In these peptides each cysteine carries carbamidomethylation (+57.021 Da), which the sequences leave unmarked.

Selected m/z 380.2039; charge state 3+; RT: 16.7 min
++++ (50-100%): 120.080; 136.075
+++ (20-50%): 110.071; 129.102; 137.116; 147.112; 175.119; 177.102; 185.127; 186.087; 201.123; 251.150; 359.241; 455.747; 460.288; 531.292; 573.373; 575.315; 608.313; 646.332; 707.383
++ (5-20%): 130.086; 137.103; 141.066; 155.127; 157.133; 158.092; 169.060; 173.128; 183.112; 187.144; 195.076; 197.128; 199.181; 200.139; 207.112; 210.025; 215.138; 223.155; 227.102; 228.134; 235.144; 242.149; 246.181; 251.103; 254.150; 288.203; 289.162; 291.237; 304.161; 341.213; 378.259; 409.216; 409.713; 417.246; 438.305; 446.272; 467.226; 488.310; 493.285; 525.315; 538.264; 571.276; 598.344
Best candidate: GFVQVDDGR[Label:13C(6)15N(4)]K[Label:13C(6)15N(2)]
Confidence in the match: 65%
Other contenders: none
Precursor neutral mass: 1137.590 Da
Fragment annotation: 120.080 immonium F, 137.116 y1-H2O, 155.127 y1, 177.102 a2, 304.161 b3, 378.259 y3, 409.216 y7-H2O++, 409.713 y7-NH3++, 493.285 y4, 531.292 b5, 608.313 y5, 707.383 y6

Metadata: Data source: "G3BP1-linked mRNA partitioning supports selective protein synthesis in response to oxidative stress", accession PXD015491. Species sampled: Homo sapiens. Recorded for this sample: strain: PC-3; material: cells; extract: streptavidin pull-down of APEX-biotinylated proteins; silac mix: light empty-vector APEX control and heavy APEX-G3BP1. The proteins underwent trypsin digestion. Precursors were fragmented using HCD; instrument: Orbitrap Fusion Lumos.